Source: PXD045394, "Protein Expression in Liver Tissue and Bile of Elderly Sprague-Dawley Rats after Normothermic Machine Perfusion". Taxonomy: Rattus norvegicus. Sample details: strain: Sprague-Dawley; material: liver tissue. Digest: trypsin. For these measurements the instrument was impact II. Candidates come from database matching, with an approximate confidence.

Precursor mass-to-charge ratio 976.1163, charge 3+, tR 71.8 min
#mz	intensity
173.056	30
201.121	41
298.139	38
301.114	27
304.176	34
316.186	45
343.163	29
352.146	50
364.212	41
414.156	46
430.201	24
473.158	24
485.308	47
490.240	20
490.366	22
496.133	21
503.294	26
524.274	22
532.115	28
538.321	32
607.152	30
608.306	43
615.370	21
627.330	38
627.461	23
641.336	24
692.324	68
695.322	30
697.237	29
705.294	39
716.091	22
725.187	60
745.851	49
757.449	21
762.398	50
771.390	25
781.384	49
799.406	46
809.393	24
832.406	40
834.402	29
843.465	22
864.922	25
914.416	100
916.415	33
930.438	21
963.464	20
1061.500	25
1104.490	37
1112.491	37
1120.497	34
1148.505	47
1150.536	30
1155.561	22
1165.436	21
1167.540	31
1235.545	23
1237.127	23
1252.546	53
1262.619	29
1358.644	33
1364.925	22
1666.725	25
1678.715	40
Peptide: RLLEDGDDFSLNDALDSSNSMQTVQR (highly likely)
Modified residues: none
Calculated monoisotopic mass: 2925.3410 Da
Error: -4.8 ppm
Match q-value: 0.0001
From protein: Keratin, type I cytoskeletal 18 (Krt18, Q5BJY9)
Species: Rattus norvegicus
Observed mass: 2925.327 Da
Residues whose order the peaks leave open: R1-D7, L11-D13, A14-L15, D16-S18, N19-S20, M21-Q22, T23-R26
Explained peaks: b(8) at 914.416; y(11) at 1252.546; y(6) at 762.398; b(7)-H2O at 781.384; b(13)++ at 745.851; b(10) at 1148.505; b(7) at 799.406; y(7)-NH3 at 832.406; y(10)-NH3 at 1120.497; b(12)-NH3 at 1358.644; int LND at 343.163; int NDA at 301.114; y(4) at 503.294; b(9) at 1061.500; y(11)-NH3 at 1235.545; y(8) at 963.464